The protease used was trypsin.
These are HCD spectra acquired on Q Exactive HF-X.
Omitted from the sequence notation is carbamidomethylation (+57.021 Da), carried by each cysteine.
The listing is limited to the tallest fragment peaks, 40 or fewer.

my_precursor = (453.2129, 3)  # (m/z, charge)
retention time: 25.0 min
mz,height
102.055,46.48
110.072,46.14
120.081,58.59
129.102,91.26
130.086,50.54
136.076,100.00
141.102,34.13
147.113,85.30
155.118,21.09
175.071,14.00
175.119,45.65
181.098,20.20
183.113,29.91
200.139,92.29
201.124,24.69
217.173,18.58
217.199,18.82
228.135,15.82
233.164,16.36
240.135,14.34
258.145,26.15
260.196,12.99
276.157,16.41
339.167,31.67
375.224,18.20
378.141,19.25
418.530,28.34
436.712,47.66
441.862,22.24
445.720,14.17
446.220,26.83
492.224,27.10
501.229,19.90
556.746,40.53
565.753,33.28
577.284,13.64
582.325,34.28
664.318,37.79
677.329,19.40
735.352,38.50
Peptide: NIEEHASSDVEK
Confidence: 0.99
Precursor mass error: +0.8 ppm; Precursor neutral mass: 1356.617 Da; Order not shown by the fragments: N1-I2, S8-D9
Ion assignments:
y1: 147.113
y2: 276.157
y3: 375.224
y5: 577.284
y6: 664.318
y7: 735.352
y8++: 436.712
y9++: 501.229
y10++: 565.753
b2: 228.135
y1-H2O: 129.102
y1-NH3: 130.086
y2-H2O: 258.145
y9-H2O++: 492.224
y10-H2O++: 556.746
b3-H2O: 339.167
a2: 200.139
internal SS: 175.071
imm E: 102.055
imm H: 110.072